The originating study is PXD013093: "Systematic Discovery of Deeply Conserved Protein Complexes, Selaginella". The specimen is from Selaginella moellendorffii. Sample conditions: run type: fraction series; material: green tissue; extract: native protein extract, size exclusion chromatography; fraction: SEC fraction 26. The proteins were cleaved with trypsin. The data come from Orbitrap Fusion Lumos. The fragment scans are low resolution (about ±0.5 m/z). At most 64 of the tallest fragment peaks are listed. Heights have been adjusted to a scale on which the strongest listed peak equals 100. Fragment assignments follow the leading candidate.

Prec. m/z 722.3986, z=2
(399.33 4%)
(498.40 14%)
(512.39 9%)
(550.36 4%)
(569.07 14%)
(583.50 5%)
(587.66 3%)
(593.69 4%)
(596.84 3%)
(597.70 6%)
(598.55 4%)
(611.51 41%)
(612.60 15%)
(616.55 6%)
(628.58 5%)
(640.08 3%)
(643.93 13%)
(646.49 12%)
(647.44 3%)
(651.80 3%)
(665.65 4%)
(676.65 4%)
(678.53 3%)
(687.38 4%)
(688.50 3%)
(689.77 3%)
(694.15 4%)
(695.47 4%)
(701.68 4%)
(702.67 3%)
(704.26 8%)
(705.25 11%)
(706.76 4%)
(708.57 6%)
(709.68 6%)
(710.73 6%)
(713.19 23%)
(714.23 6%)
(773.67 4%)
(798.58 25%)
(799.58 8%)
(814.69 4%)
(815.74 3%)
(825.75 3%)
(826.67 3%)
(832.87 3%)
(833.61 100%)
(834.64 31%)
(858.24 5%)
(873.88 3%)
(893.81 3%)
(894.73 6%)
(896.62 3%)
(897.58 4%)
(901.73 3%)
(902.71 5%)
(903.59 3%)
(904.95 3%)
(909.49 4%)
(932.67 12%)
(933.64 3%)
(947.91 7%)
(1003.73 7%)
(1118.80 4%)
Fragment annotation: 550.36 = y4, 833.61 = y7, 932.67 = y8, 1003.73 = y9, 1118.80 = y10, 512.39 = b5, 611.51 = b6, 708.57 = b7, 894.73 = b9, 583.50 = a6, 612.60 = b6 M+1, 834.64 = y7 M+1, 933.64 = y8 M+1
Shortlist:
1. LVIDAVPSVEM[+15.9949]VR	secure
Mods: oxidation on M11
Calculated monoisotopic mass: 1442.7803 Da
Precursor mass error: +1.6 ppm
Share of listed intensity explained: 45%
Bonds covered: 6 of 12
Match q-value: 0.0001
Neutral mass: 1442.783 Da